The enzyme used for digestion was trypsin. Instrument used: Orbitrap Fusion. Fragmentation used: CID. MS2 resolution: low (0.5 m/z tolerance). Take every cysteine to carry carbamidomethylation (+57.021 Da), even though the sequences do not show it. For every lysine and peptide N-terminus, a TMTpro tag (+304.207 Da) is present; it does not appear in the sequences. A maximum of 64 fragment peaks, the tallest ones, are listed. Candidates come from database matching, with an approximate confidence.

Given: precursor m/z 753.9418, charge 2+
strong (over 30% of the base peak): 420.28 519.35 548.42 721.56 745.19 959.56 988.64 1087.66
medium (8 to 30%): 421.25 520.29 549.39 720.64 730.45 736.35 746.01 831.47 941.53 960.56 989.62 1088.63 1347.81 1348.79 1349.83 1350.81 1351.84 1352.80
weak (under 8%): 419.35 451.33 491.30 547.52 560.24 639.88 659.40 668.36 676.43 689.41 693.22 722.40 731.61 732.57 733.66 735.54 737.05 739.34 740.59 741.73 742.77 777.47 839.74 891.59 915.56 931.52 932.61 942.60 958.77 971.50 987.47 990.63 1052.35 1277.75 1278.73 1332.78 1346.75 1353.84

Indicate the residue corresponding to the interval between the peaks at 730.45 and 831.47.
The peaks are 101.02 apart, matching threonine (T) with residue mass 101.05.

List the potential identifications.
#1 DVPNTQPK (confidence 99%)

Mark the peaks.
451.33 -> y1; 548.42 -> y2; 676.43 -> y3; 777.47 -> y4; 891.59 -> y5; 988.64 -> y6; 1087.66 -> y7; 420.28 -> b1; 519.35 -> b2; 730.45 -> b4; 831.47 -> b5; 959.56 -> b6; 659.40 -> y3-NH3; 971.50 -> y6-NH3; 941.53 -> b6-H2O; 491.30 -> a2; 931.52 -> a6; 745.19 -> precursor-H2O++; 421.25 -> b1 isotope; 520.29 -> b2 isotope; 549.39 -> y2 isotope; 960.56 -> b6 isotope; 989.62 -> y6 isotope; 1088.63 -> y7 isotope

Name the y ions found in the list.
y1, y2, y3, y4, y5, y6 and y7.

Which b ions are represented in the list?
b1, b2, b4, b5 and b6.

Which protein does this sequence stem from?
Melanoma-associated antigen D1 (MAGED1, Q9Y5V3), residues 102 to 109.